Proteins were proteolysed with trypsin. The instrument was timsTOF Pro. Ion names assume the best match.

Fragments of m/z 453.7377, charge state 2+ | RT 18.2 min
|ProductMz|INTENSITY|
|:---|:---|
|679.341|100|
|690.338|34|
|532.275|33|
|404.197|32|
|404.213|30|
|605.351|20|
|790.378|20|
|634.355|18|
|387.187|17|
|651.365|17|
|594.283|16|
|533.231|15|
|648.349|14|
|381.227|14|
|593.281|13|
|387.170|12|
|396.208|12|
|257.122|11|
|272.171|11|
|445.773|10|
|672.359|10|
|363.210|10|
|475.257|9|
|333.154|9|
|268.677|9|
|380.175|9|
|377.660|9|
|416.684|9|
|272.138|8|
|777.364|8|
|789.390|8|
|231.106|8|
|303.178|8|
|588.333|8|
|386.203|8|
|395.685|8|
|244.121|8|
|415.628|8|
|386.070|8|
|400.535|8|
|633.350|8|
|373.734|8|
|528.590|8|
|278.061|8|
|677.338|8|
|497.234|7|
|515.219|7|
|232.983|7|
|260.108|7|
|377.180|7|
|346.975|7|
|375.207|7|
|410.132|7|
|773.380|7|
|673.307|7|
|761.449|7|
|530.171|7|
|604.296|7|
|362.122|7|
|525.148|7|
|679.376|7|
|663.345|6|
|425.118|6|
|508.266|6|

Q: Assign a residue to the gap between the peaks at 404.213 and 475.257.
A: The match is alanine (A): gap 71.044, residue mass 71.037.

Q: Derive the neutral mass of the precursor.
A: 905.461 Da; that is (m/z − 1.00728) times 2.

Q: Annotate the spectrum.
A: y3 +QEK = 404.213, y4 +A = 475.257, y5 +G = 532.275, y6 +F = 679.341, y7++ +Q = 404.197, b3 +VQF = 375.207, y3-H2O = 386.203, y3-NH3 = 387.187, y7-H2O = 789.390, y7-NH3 = 790.378, y7-NH3++ = 395.685, internal QFG = 333.154

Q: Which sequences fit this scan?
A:
- VQFGAQEK (firm)

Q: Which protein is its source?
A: ABC transporter, ATP-binding protein cydC (cydC, A0A0H3C4M4), residues 512 to 519.

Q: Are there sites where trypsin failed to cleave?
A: No site was missed.

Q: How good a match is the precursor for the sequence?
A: Error in ppm: +0.2 (calculated m/z 453.7376).